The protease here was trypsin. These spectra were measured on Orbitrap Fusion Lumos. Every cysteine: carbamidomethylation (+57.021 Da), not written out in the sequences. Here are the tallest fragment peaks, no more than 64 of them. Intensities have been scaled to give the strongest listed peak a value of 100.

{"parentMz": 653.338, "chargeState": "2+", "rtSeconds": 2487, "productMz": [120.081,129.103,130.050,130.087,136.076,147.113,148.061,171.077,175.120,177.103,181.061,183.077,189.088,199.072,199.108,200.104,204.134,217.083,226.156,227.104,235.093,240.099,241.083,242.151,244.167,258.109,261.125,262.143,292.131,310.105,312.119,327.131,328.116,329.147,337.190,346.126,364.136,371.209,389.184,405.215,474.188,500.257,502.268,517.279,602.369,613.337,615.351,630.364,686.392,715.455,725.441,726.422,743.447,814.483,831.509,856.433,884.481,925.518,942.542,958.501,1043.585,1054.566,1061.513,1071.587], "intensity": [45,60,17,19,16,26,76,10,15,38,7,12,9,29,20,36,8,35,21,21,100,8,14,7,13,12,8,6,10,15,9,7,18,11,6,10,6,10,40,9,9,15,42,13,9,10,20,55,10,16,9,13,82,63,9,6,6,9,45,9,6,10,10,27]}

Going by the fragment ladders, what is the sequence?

Neutral precursor mass: 1304.661 Da, from m/z 653.338 at charge 2+.

We read the y series from the C-terminus, starting from water plus a proton (19.018):
y1 148.061: +129.043 = E
y2 235.093: +87.032 = S
y3 364.136: +129.043 = E
Taking the last y ion from MH+ leaves 941.53 = an open gap

The b series goes from the N-terminus, and its starting value is a proton (1.007):
b2 226.156: +225.149 = a mass that would fit K + P
b4 517.279: +291.123 = a mass that would fit Q + Y
b5 630.364: +113.085 = L/I
b6 743.447: +113.083 = L/I
b7 814.483: +71.036 = A
b8 942.542: +128.059 = Q
b9 1071.587: +129.045 = E
The whole peptide (MH+ - H2O) lies 216.07 above the last b ion, matching a mass that would fit D + T, or E + S

That gives {225.149}{291.123}LLAQESE; these steps do not settle the rest. Each L may be isoleucine.

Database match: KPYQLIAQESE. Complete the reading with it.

The gap of 225.149 is KP, calculated 225.148.
The gap of 291.123 is YQ, calculated 291.122.
Total: 1304.661 Da calculated, 1304.661 Da from the precursor.

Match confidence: 99%
Fragment assignments:
| m/z | ion |
|---|---|
| 130.050 | y1-H2O |
| 136.076 | imm Y |
| 148.061 | y1 |
| 200.104 | int. AQ |
| 217.083 | y2-H2O |
| 226.156 | b2 |
| 235.093 | y2 |
| 240.099 | int. QE-H2O |
| 242.151 | int. QL |
| 258.109 | int. QE |
| 261.125 | int. PY |
| 292.131 | int. YQ |
| 329.147 | int. AQE |
| 346.126 | y3-H2O |
| 364.136 | y3 |
| 371.209 | b3-H2O |
| 389.184 | int. PYQ |
| 405.215 | int. YQL |
| 474.188 | y4-H2O |
| 500.257 | b4-NH3 |
| 502.268 | int. PYQL |
| 517.279 | b4 |
| 602.369 | a5 |
| 613.337 | b5-NH3 |
| 615.351 | int. PYQLI |
| 630.364 | b5 |
| 686.392 | int. PYQLIA |
| 715.455 | a6 |
| 725.441 | b6-H2O |
| 726.422 | b6-NH3 |
| 743.447 | b6 |
| 814.483 | b7 |
| 925.518 | b8-NH3 |
| 942.542 | b8 |
| 1043.585 | a9 |
| 1054.566 | b9-NH3 |
| 1071.587 | b9 |